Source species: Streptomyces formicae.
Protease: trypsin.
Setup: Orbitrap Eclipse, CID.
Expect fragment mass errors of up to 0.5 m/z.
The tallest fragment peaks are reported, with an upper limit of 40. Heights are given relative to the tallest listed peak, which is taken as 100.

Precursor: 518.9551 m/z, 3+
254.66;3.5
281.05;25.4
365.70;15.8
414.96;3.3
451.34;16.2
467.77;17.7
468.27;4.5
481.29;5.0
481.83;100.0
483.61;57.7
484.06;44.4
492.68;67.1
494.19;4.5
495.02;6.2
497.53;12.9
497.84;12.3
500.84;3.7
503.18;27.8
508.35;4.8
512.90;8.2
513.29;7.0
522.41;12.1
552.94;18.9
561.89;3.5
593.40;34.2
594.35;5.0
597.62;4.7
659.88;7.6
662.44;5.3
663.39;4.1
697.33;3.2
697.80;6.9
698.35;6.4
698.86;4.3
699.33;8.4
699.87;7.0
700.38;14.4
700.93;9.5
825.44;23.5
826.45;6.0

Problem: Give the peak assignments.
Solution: 451.34 y1 +K[+304.2071]; 522.41 y2 +A; 593.40 y3 +A; 365.70 y4++ +H; 662.44 b4; 825.44 b5 +Y; 481.83 b6++ +H; 552.94 b8++ +AA; 594.35 y3 isotope; 826.45 b5 isotope

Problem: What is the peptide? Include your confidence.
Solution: [+304.2071]-ENGGYHAAK[+304.2071]
Estimated probability: 99%
Alternatives: none

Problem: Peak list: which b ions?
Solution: b4, b5, b6 and b8.

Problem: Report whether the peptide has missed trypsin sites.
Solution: It has none.

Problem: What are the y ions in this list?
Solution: y1, y2, y3 and y4.

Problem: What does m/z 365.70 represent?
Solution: The annotation at m/z 365.70 is y4++, which stands for the last 4 residues (HAAK), charge 2+.